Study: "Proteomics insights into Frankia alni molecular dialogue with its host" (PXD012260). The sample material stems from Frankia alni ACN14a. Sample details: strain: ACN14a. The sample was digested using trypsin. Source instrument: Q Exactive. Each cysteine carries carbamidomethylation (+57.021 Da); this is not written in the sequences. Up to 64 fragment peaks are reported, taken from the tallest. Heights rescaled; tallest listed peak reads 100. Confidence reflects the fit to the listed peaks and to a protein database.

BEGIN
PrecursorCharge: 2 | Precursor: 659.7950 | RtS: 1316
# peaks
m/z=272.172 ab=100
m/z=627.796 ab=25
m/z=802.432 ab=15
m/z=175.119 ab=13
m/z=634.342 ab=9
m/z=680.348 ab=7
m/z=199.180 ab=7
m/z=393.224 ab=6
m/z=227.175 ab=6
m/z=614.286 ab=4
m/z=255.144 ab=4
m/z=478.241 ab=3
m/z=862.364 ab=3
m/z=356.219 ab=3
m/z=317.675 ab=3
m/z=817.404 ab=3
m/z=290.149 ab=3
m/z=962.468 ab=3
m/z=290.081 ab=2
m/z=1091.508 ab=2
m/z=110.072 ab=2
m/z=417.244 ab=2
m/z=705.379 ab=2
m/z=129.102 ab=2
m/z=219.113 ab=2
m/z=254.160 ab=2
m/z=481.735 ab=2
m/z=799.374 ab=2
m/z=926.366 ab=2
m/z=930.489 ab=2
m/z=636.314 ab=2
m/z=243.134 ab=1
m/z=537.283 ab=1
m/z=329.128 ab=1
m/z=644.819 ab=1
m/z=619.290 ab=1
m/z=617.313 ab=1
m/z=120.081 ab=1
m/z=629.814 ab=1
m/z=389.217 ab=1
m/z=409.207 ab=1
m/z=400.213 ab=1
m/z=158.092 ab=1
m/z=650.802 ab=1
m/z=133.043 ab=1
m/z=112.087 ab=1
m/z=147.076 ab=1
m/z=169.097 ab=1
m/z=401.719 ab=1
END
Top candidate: M(+15.99)TDRYGADFAR (confidence 0.90)
Modifications: oxidation on M1
Theoretical neutral mass: 1317.5772 Da
Precursor mass error: -1.3 ppm
Intensity explained: 25%
Protein match: Oxidoreductase (FRAAL3017, Q0RLE3)
Measured neutral mass: 1317.575 Da
Residues whose order the peaks leave open: M1-D3, A7-D8, F9-A10
Ions assigned:
112.09 → immonium R-17
120.08 → immonium F
158.09 → y_1-17
175.12 → y_1
290.15 → y_5(2+)
393.22 → y_3
478.24 → y_8(2+)
619.29 → y_6-17
627.80 → precursor-64(2+)
636.31 → y_6
650.80 → precursor-18(2+)
799.37 → y_7
862.36 → b_8-64
926.37 → b_8
Another precursor seems to contribute: LLECPAPPHQR [z=2] - b_2 227.18, b_3 356.22, y_5 634.34, y_6 705.38, y_7 802.43, y_8 962.47, y_9 1091.51